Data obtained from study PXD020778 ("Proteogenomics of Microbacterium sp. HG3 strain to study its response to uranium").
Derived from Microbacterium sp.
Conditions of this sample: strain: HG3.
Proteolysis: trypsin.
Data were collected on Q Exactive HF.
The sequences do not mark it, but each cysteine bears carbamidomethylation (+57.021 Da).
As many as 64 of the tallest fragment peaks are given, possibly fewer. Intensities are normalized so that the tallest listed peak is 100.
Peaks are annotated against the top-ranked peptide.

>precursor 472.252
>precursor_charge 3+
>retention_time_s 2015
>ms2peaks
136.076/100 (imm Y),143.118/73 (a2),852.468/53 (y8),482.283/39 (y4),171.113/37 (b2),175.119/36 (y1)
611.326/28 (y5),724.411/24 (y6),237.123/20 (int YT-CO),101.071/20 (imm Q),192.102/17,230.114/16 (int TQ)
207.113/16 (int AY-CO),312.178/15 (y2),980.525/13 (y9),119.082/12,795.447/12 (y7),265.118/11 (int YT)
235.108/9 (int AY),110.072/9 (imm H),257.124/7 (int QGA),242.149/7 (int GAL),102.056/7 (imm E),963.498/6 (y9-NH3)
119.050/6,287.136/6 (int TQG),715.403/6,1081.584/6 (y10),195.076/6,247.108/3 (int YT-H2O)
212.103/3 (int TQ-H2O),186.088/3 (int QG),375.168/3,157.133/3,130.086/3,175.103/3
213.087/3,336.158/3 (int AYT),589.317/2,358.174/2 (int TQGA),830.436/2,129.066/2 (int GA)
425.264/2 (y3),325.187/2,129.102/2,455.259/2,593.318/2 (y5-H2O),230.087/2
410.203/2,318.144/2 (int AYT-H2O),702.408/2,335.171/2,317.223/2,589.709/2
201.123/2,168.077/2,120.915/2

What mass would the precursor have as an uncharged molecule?
Taking the proton mass 1.00728 off the m/z and then multiplying by 3 gives 1413.734 Da.

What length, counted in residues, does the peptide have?
Residues: 13.

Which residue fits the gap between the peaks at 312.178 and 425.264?
Gap 113.086: leucine or isoleucine (L/I), residue mass 113.084.

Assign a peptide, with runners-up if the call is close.
VAYTQGALEGLHR [0.99]

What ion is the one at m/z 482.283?
m/z: 482.283 | Ion: y4 | Description: the last 4 residues (GLHR), charge 1+

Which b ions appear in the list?
b2.